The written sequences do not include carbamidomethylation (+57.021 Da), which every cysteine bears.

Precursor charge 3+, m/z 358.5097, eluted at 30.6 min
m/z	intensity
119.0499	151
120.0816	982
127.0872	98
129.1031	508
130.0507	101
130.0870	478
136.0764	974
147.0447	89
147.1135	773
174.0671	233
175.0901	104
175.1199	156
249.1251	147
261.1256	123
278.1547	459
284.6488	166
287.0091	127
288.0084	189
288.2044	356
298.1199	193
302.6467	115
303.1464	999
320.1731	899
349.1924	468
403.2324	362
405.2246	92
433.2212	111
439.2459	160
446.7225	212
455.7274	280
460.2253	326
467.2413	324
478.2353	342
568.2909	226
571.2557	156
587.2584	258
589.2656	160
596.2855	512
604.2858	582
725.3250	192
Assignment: YRFEEAMK
How sure: firm, 99%
Modifications: none
Precursor mass error: +5.7 ppm
Explained intensity: 72%
Protein match: Fatty-acid amide hydrolase 2 (FAAH2, Q6GMR7)
Observed mass: 1072.507 Da
Residues the ladder does not order: none
Matched peaks:
immonium F 120.0816
y_1-H2O 129.1031
y_1-NH3 130.0870
immonium Y 136.0764
y_1 147.1135
y_2-NH3 261.1256
y_2 278.1547
b_2-NH3 303.1464
b_2 320.1731
y_3 349.1924
RFE internal 433.2212
a_3 439.2459
y_7-H2O++ 446.7225
y_7++ 455.7274
y_4-H2O 460.2253
b_3 467.2413
y_4 478.2353
a_4 568.2909
y_5-H2O 589.2656
b_4 596.2855
b_5 725.3250

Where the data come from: In terms of species, the sample is from Homo sapiens. Proteins were cut into peptides with trypsin. The data were collected using HCD fragmentation.